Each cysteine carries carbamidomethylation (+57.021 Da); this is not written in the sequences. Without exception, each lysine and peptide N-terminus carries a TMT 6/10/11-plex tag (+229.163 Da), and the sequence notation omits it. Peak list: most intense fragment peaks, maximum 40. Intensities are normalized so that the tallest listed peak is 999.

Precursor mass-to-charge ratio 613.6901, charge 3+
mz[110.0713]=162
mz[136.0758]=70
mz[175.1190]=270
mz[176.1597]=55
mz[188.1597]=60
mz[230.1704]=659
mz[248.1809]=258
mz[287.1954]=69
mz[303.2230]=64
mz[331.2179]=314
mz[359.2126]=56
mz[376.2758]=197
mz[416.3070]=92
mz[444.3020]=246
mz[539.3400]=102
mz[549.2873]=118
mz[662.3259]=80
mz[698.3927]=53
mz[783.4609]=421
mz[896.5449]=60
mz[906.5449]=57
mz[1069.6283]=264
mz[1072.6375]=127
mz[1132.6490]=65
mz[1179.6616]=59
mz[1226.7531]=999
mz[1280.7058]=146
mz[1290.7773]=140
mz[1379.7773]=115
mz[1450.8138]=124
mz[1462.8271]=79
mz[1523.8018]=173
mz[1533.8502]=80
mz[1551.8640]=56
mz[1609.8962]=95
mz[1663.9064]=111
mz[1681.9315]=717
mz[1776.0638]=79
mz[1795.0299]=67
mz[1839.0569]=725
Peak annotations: y1 175.1190 | y9 1290.7773 | y11 1462.8271 | b3 549.2873 | b4 906.5449 | b6 1179.6616 | b7 1280.7058 | b8 1379.7773 | b9 1450.8138 | b10 1551.8640 | b10-H2O 1533.8502 | prec 1839.0569 | cleaved tag 230.1704
Assignment: FGDKLCTVATLR
Est. probability: 99%
Lower-ranked matches: none
Modified residues: only the fixed ones
Error: -0.3 ppm
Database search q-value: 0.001
Source protein: Albumin (ALB, P02768)
Protein's organism: Homo sapiens
Order not shown by the fragments: G2-D3, L5-C6

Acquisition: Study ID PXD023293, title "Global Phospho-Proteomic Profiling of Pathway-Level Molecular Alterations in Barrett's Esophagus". Species of origin: Homo sapiens. Sample details: material: esophageal biopsy; multiplexed: Barrett's esophagus, paired adjacent normal and non-Barrett's control biopsies. Enzyme used for proteolysis: trypsin. Run on Q Exactive HF-X. Fragment m/z values are singly charged equivalents where a charge could be assigned, and as recorded otherwise.